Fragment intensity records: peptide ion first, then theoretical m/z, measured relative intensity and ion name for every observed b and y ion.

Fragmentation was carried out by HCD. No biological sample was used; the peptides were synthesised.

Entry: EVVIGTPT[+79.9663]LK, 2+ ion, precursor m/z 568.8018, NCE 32
(147.113 180) [y1]
(229.118 999) [b2]
(260.197 80) [y2]
(328.187 410) [b3]
(454.746 30) [y8++]
(538.264 180) [y4]
(639.311 130) [y5]
(696.333 769) [y6]
(809.417 599) [y7]
(908.485 480) [y8]

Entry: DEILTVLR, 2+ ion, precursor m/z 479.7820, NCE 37
(175.119 320) [y1]
(245.077 999) [b2]
(288.203 90) [y2]
(358.161 70) [b3]
(387.271 140) [y3]
(488.319 759) [y4]
(601.403 999) [y5]
(714.487 390) [y6]

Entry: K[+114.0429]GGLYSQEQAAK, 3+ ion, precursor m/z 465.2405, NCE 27
(147.113 180) [y1]
(218.150 160) [y2]
(289.187 160) [y3]
(300.167 50) [b2]
(317.171 20) [b5++]
(337.677 80) [y6++]
(357.188 140) [b3]
(360.687 60) [b6++]
(381.193 100) [y7++]
(417.246 220) [y4]
(424.717 20) [b7++]
(462.725 60) [y8++]
(470.272 999) [b4]
(489.238 40) [b8++]
(519.267 30) [y9++]
(546.288 799) [y5]
(553.267 20) [b9++]
(588.786 10) [b10++]
(633.336 749) [b5]
(674.347 410) [y6]
(720.367 140) [b6]
(761.379 549) [y7]
(848.426 60) [b7]
(924.442 80) [y8]
(977.469 20) [b8]

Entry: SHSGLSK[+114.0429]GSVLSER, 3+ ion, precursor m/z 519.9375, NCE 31
(175.119 130) [y1]
(225.098 519) [b2]
(302.177 10) [y5++]
(304.162 50) [y2]
(312.130 100) [b3]
(369.152 40) [b4]
(391.194 400) [y3]
(406.206 60) [b7++]
(434.717 30) [b8++]
(478.233 60) [b9++]
(482.236 340) [b5]
(495.272 170) [y8++]
(504.278 919) [y4]
(527.767 20) [b10++]
(538.788 90) [y9++]
(569.268 170) [b6]
(584.309 20) [b11++]
(595.330 40) [y10++]
(603.346 380) [y5]
(667.357 90) [y12++]
(690.378 370) [y6]
(747.400 999) [y7]
(811.406 50) [b7]
(868.427 40) [b8]
(955.459 20) [b9]
(989.537 30) [y8]
(1076.569 20) [y9]

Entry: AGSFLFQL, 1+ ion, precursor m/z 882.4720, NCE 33
(216.098 204) [b3]
(260.160 408) [y2]
(363.166 826) [b4]
(407.229 316) [y3]
(476.250 999) [b5]
(623.319 326) [b6]

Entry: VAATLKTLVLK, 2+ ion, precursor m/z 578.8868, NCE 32
(147.113 559) [y1]
(171.113 729) [b2]
(242.150 220) [b3]
(260.197 430) [y2]
(343.198 140) [b4]
(359.265 90) [y3]
(407.792 60) [y7++]
(456.282 90) [b5]
(458.315 370) [y8++]
(472.349 80) [y4]
(493.834 729) [y9++]
(529.353 999) [y10++]
(573.397 270) [y5]
(584.377 60) [b6]
(685.424 90) [b7]
(701.492 509) [y6]
(798.508 270) [b8]
(814.576 410) [y7]
(897.577 290) [b9]
(915.624 430) [y8]
(986.661 569) [y9]
(1010.661 70) [b10]
(1057.698 140) [y10]

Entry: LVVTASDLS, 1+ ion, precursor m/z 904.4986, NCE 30
(213.160 999) [b2]
(219.134 100) [y2]
(312.228 450) [b3]
(334.161 30) [y3]
(413.276 410) [b4]
(421.193 70) [y4]
(484.313 280) [b5]
(492.230 50) [y5]
(571.345 80) [b6]
(593.278 120) [y6]
(686.372 340) [b7]
(692.346 50) [y7]
(799.456 50) [b8]

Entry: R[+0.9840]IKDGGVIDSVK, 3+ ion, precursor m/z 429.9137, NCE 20
(147.113 40) [y1]
(246.181 10) [y2]
(257.653 20) [b4++]
(271.176 20) [b2]
(281.166 579) [y5++]
(314.674 30) [b6++]
(330.700 80) [y6++]
(333.213 90) [y3]
(359.211 20) [y7++]
(364.208 80) [b7++]
(420.751 30) [b8++]
(448.240 649) [y4]
(478.264 10) [b9++]
(509.282 230) [y10++]
(514.298 10) [b4]
(561.324 999) [y5]
(565.824 50) [y11++]
(571.320 30) [b5]
(628.341 140) [b6]
(660.393 30) [y6]
(717.414 20) [y7]
(727.410 130) [b7]
(774.436 30) [y8]
(889.463 10) [y9]

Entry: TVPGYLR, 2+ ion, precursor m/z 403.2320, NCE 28
(175.119 40) [y1]
(201.123 130) [b2]
(288.203 10) [y2]
(303.174 999) [y5++]
(451.266 60) [y3]
(508.288 290) [y4]
(605.341 849) [y5]

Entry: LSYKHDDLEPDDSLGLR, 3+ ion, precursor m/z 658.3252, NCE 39
(175.119 340) [y1]
(201.123 160) [b2]
(288.203 30) [y2]
(315.174 10) [b5++]
(345.224 210) [y3]
(372.687 10) [b6++]
(430.201 250) [b7++]
(436.727 120) [y8++]
(458.309 140) [y4]
(486.743 10) [b8++]
(492.282 30) [b4]
(501.249 20) [y9++]
(545.341 699) [y5]
(660.367 599) [y6]
(741.347 30) [y13++]
(744.367 70) [b6]
(775.394 549) [y7]
(859.394 210) [b7]
(872.447 999) [y8]
(972.479 60) [b8]
(1001.490 70) [y9]
(1101.521 40) [b9]
(1114.574 40) [y10]
(1229.601 20) [y11]
(1344.628 10) [y12]

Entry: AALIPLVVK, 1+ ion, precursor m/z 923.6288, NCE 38
(143.081 160) [b2]
(147.113 190) [y1]
(246.181 230) [y2]
(256.166 999) [b3]
(345.250 220) [y3]
(369.250 90) [b4]
(458.334 70) [y4]
(466.302 120) [b5]
(555.386 490) [y5]
(579.386 10) [b6]
(668.471 20) [y6]

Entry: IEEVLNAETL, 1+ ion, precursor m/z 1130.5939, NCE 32
(132.102 40) [y1]
(233.150 80) [y2]
(243.134 490) [b2]
(362.192 30) [y3]
(372.177 999) [b3]
(471.245 659) [b4]
(584.329 170) [b5]
(660.356 30) [y6]
(698.372 90) [b6]
(769.409 260) [b7]

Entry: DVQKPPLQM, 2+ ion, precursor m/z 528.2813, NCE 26
(150.058 390) [y1]
(215.103 719) [b2]
(278.117 260) [y2]
(333.184 110) [b6++]
(343.161 390) [b3]
(389.727 40) [b7++]
(421.234 330) [y7++]
(453.756 170) [b8++]
(470.768 40) [y8++]
(471.256 90) [b4]
(488.254 40) [y4]
(585.307 999) [y5]
(713.401 599) [y6]
(778.446 549) [b7]
(841.460 749) [y7]
(906.504 230) [b8]